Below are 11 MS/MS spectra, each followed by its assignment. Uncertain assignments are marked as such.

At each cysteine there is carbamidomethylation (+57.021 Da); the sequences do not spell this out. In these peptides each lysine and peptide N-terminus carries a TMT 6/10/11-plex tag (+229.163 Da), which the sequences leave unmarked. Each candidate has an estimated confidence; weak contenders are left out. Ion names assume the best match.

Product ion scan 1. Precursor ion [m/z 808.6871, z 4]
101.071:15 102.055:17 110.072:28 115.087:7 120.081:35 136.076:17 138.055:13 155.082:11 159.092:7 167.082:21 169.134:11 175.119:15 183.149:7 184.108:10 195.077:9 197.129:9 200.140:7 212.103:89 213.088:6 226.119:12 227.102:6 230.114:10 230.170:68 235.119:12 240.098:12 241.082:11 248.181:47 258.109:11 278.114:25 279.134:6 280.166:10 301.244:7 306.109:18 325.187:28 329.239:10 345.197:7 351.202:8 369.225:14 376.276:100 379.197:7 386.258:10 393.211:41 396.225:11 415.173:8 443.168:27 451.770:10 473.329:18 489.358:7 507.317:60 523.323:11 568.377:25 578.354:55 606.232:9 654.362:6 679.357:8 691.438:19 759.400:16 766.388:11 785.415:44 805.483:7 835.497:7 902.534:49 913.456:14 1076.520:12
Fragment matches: nothing assigned
Leading candidate: no peptide assigned

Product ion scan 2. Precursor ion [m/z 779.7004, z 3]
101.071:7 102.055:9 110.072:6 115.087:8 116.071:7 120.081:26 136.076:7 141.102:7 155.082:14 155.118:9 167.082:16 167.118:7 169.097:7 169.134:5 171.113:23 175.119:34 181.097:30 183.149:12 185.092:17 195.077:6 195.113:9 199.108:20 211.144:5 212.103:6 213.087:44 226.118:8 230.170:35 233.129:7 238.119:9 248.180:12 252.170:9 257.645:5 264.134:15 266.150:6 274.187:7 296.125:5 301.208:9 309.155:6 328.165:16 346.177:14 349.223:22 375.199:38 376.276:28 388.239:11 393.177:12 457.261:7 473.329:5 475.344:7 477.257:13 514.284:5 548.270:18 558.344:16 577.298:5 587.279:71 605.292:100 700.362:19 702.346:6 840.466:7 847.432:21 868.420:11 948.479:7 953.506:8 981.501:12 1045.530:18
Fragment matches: 175.119 = y1+ | 375.199 = y3+ | 587.279 = y5+ | 700.362 = y6+ | 847.432 = y7+ | 948.479 = y8+ | 1045.530 = y9+ | 301.208 = b1+ | 388.239 = b2+ | 548.270 = b3+ | 605.292 = b4+ | 702.346 = b5+ | 868.420 = b7-H3PO4+ | 981.501 = b8-H3PO4+ | 577.298 = a4+ | 155.082 = internal GP | 167.118 = internal PP-CO | 171.113 = internal PT-CO | 181.097 = internal PT-H2O | 183.149 = internal LP-CO | 185.092 = internal PD-CO | 195.113 = internal PP | 199.108 = internal PT | 211.144 = internal LP | 213.087 = internal PD | 328.165 = internal PTF-H2O | 346.177 = internal PTF | 102.055 = imm E | 120.081 = imm F | 230.170 = cleaved tag
Leading candidate: ASCGPPS(ph)LPDPTFLPDAER picked at isotope +1 0.99
Formula: C96[13C]4H156N24[15N]O35PS | Theoretical neutral mass: 2335.0759 Da | Organism: Homo sapiens

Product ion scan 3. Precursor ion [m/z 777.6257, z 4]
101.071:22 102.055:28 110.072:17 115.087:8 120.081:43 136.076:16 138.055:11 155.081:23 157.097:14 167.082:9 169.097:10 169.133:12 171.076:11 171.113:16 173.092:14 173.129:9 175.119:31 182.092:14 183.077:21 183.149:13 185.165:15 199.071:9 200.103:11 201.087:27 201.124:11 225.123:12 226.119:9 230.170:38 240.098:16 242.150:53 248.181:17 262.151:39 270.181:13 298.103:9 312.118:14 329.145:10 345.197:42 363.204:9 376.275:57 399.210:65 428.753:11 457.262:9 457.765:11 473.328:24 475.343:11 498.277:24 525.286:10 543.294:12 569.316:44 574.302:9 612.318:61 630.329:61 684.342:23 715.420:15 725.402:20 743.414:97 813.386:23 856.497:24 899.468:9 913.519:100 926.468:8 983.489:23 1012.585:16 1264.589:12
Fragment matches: nothing assigned
Leading candidate: no confident match

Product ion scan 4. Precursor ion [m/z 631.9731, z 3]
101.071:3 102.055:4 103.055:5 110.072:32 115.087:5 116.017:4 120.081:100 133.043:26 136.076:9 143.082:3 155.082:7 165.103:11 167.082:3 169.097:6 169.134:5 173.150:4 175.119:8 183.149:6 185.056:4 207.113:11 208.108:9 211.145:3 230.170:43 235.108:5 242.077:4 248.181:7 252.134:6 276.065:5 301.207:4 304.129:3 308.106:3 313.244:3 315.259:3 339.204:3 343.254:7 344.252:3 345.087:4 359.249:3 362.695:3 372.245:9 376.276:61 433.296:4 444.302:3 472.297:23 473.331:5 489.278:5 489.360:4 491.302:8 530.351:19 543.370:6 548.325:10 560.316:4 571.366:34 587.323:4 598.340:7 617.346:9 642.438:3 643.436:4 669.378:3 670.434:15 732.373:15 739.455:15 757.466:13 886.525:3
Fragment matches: 376.276 = y1+ | 491.302 = y2+ | 548.325 = y3+ | 343.254 = b1+ | 472.297 = b2+ | 571.366 = b3+ | 670.434 = b4+ | 757.466 = b5+ | 359.249 = y1-NH3+ | 617.346 = y4-H3PO4+ | 732.373 = y5-H3PO4+ | 739.455 = b5-H2O+ | 886.525 = b6-H2O+ | 315.259 = a1+ | 444.302 = a2+ | 543.370 = a3+ | 642.438 = a4+ | 207.113 = internal SF-CO | 235.108 = internal SF | 276.065 = internal CD | 308.106 = internal FC | 102.055 = imm E | 120.081 = imm F | 133.043 = imm C(cam) | 230.170 = cleaved tag | 344.252 = b1+ 13C
Leading candidate: LEVVSFCDS(ph)GDK 0.99
Formula: C73[13C]8H131N16[15N]2O29PS | Theoretical neutral mass: 1892.8997 Da | Organism: Homo sapiens

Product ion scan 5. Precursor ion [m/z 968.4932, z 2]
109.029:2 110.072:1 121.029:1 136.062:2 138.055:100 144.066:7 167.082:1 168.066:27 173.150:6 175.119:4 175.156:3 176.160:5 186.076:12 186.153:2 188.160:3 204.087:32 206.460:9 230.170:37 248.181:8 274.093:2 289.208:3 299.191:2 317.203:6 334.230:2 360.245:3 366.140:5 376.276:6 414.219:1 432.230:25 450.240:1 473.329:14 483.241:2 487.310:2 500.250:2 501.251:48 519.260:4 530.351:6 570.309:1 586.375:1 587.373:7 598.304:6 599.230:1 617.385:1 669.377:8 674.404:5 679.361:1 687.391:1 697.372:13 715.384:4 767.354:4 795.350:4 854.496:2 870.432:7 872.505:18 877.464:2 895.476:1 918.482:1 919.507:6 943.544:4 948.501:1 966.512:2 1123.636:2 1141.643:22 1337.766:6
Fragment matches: 376.276 = y1+ | 473.329 = y2+ | 530.351 = y3+ | 587.373 = y4+ | 674.404 = y5+ | 872.505 = y7+ | 943.544 = y8+ | 1141.643 = y10+ | 1337.766 = y12+ | 317.203 = b1+ | 432.230 = b2+ | 599.230 = b3+ | 795.350 = b5+ | 854.496 = y7-H2O+ | 1123.636 = y10-H2O+ | 414.219 = b2-H2O+ | 501.251 = b3-H3PO4+ | 598.304 = b4-H3PO4+ | 697.372 = b5-H3PO4+ | 895.476 = b7-H3PO4+ | 966.512 = b8-H3PO4+ | 289.208 = a1+ | 767.354 = a5+ | 919.507 = prec-H3PO4++ | 230.170 = cleaved tag
Leading candidate: SDS(ph)PVPTAPTSGGPK 0.99
Formula: C75[13C]8H137N18[15N]2O30P | Theoretical neutral mass: 1934.9756 Da | Organism: Homo sapiens

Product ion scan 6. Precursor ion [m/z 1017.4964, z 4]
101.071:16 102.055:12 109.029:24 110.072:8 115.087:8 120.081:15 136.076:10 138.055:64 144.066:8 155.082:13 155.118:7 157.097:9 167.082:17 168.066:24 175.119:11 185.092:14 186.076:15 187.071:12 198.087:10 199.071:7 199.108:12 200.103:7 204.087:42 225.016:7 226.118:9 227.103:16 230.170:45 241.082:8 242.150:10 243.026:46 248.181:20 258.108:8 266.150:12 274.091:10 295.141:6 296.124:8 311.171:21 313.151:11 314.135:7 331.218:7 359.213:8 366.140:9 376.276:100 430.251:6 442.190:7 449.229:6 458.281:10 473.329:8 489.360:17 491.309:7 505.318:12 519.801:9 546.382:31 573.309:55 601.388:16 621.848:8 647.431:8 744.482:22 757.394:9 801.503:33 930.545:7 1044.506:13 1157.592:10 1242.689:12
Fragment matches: nothing assigned
Leading candidate: unknown

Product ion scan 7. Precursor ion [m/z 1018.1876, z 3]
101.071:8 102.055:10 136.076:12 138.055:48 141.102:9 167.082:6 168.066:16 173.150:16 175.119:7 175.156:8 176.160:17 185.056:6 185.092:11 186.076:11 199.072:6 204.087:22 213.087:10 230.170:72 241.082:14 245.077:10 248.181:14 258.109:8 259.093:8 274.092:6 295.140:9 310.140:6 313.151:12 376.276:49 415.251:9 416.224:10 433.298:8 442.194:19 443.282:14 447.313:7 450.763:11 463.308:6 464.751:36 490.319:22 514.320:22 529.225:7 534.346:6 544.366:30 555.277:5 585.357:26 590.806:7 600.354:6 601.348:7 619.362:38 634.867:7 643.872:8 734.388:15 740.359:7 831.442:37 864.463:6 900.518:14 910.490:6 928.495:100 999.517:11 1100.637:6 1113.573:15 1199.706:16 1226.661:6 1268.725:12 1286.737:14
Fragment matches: nothing assigned
Leading candidate: none found

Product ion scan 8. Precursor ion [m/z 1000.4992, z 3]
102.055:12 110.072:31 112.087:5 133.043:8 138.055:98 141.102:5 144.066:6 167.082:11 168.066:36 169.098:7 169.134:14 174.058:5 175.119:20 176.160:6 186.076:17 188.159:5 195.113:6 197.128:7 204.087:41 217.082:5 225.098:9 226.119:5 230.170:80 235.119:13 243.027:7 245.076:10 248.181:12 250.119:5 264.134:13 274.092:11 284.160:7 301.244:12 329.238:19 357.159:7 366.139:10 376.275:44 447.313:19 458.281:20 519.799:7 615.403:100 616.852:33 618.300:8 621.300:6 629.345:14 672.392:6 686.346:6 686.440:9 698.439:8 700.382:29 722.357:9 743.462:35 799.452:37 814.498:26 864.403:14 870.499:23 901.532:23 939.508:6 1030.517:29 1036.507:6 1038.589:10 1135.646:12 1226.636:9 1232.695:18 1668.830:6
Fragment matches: nothing assigned
Leading candidate: unknown

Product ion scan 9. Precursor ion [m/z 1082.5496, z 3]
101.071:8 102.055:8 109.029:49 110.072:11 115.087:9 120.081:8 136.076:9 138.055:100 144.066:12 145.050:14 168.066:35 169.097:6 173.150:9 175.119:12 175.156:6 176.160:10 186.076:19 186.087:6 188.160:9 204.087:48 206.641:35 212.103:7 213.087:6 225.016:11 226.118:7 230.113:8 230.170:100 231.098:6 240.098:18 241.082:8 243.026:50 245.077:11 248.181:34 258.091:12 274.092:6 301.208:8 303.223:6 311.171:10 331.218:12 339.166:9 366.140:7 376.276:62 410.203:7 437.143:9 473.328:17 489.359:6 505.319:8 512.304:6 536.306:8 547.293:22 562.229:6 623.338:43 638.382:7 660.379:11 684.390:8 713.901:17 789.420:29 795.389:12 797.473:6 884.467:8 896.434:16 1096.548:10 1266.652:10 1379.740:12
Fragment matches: 376.276 = y1+ | 536.306 = y2+ | 623.338 = y3+ | 795.389 = y5+ | 896.434 = y6+ | 1096.548 = y8+ | 1266.652 = y10+ | 1379.740 = y11+ | 331.218 = b1+ | 547.293 = b3+ | 660.379 = b4+ | 789.420 = b5+ | 713.901 = b9-H3PO4++ | 884.467 = b12-H3PO4++ | 303.223 = a1+ | 102.055 = imm E | 230.170 = cleaved tag
Leading candidate: TSEIEPKNS(ph)PEDLGLSLTGDSCK picked at isotope +1 0.99
Formula: C126[13C]12H230N30[15N]3O51PS | Theoretical neutral mass: 3243.6190 Da | Organism: Homo sapiens

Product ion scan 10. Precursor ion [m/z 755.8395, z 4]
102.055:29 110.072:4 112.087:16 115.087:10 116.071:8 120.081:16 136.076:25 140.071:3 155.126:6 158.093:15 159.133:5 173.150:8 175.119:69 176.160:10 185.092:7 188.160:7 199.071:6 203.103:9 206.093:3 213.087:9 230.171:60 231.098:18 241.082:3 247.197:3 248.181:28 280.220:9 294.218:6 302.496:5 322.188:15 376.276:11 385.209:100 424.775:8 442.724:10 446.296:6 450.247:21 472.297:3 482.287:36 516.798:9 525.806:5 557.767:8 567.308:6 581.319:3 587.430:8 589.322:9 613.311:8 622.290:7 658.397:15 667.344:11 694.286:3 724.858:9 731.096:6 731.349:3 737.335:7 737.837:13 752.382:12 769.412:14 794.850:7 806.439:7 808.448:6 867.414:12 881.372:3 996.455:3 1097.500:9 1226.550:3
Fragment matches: 175.119 = y1+ | 322.188 = y2+ | 450.247 = y3+ | 769.412 = y5+ | 385.209 = y5++ | 442.724 = y6++ | 557.767 = y8++ | 622.290 = y9++ | 737.335 = y11++ | 794.850 = y12++ | 587.430 = b1+ | 294.218 = b1++ | 424.775 = b3++ | 482.287 = b4++ | 158.093 = y1-NH3+ | 589.322 = y4-NH3+ | 752.382 = y5-NH3+ | 867.414 = y6-NH3+ | 996.455 = y7-NH3+ | 1097.500 = y8-NH3+ | 1226.550 = y9-NH3+ | 516.798 = b5-H3PO4++ | 581.319 = b6-H3PO4++ | 667.344 = b8-H3PO4++ | 724.858 = b9-H3PO4++ | 731.096 = prec-H3PO4++++ | 203.103 = internal TE-CO | 213.087 = internal TE-H2O | 231.098 = internal TE | 102.055 = imm E | 112.087 = imm R-NH3 | 120.081 = imm F | 136.076 = imm Y | 230.171 = cleaved tag | 731.349 = prec-H3PO4++++ 13C | 737.837 = y11++ 13C
Leading candidate: KFNDS(ph)EGDDTEETEDYRQFR picked at isotope +1 0.99
Formula: C119[13C]8H190N31[15N]2O50P | Theoretical neutral mass: 3018.3286 Da | Organism: Homo sapiens

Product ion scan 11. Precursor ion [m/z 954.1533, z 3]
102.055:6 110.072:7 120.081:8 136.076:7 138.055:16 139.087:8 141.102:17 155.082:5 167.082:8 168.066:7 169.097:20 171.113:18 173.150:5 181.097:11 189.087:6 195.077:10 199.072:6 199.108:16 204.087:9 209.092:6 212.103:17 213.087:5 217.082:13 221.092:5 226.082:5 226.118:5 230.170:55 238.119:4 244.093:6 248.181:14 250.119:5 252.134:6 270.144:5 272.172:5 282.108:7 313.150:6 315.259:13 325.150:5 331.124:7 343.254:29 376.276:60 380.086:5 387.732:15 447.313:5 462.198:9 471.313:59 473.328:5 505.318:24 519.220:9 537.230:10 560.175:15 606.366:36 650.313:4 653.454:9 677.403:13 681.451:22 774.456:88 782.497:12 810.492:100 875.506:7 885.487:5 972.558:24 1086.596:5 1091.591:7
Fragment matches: nothing assigned
Leading candidate: no peptide assigned

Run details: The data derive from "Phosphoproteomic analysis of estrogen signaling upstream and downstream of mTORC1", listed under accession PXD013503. Material from Homo sapiens was analysed. Cells digested with trypsin, TMT-labelled, phosphopeptide-enriched and fractionated; LC-MS/MS on a Q Exactive. Mass spectrometer: Q Exactive.